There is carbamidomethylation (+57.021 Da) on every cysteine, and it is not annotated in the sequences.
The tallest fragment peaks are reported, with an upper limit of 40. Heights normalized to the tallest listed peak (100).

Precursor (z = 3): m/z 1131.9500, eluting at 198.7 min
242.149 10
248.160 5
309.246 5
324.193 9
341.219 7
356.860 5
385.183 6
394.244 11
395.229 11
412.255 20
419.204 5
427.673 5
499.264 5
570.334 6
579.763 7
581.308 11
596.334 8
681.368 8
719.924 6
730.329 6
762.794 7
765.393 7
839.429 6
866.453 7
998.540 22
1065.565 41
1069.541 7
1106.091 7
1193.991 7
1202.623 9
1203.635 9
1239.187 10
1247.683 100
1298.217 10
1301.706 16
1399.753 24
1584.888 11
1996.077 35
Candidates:
  QLVAWTTTPWTLPSNLALVVHPDMLYVVTK (confidence 0.90)
Precursor error: +2.2 ppm | Matched intensity: 48% | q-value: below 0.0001 | Source protein: Isoleucine--tRNA ligase, cytoplasmic (iars-1, Q21926) | Protein positions: 221-250 | Protein's organism: Caenorhabditis elegans | Neutral mass: 3392.828 Da | Residues the ladder does not order: Q1-L2, W5-P9, W10-L12, P13-L16, A17-V19, P22-V28, T29-K30
Fragment matches:
ion	m/z
y9	1065.57
y18	1996.08
b9	998.54
b4	412.26
y11	1301.71
y14	1584.89
b5-NH3	581.31
b4-NH3	395.23
b4-H2O	394.24
b2	242.15
y10 M+1	1203.64
b3-NH3	324.19
y10	1202.62
b6-H2O	681.37
b3	341.22
y2	248.16

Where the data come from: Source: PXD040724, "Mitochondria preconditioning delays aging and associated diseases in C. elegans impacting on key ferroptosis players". The sample was taken from Caenorhabditis elegans. Recorded for this sample: material: whole worms; extract: tryptic digest of worm lysate. The protein sample was treated with trypsin for digestion. The data come from Q Exactive.